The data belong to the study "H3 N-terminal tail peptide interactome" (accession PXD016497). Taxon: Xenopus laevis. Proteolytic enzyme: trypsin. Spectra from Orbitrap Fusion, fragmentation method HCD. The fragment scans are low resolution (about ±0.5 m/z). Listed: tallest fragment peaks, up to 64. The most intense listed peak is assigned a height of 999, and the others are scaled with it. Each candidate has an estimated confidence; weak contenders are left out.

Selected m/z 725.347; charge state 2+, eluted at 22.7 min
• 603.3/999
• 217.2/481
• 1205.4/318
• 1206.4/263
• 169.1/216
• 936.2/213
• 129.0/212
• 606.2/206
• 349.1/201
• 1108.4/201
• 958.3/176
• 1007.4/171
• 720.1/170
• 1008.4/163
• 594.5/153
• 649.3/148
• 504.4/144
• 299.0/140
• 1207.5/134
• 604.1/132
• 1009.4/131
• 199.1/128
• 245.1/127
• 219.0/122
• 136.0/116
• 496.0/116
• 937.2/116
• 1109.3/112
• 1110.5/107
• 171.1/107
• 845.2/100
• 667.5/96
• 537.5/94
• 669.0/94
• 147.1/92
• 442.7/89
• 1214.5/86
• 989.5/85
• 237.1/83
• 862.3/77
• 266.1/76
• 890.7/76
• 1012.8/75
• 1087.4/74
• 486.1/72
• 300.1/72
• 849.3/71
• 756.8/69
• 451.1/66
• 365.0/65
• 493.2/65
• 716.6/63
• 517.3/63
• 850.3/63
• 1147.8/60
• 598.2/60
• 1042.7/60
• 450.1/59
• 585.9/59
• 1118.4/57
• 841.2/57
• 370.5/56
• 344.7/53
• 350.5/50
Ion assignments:
- y1-H2O, 129.0
- y1, 147.1
- a2, 217.2
- b2, 245.1
- y3, 349.1
- a5, 486.1
- b5-H2O, 496.0
- y10^2, 504.4
- y12^2, 603.3
- y6, 606.2
- y7, 720.1
- y8, 849.3
- y9, 936.2
- y9 13C, 937.2
- y10, 1007.4
- y11, 1108.4
- y11 13C, 1109.3
- y12, 1205.4
- y12 13C, 1206.4
Best hit: IMPTASENSAVSDK [99%]
Molecular formula: C59H100N16O24S
Calculated mass: 1448.6817 Da
Explained intensity: 51%
Bond coverage: 9 of 13
Observed mass: 1448.679 Da
Stretches of unproven order: I1-M2, S9-V11, S12-D13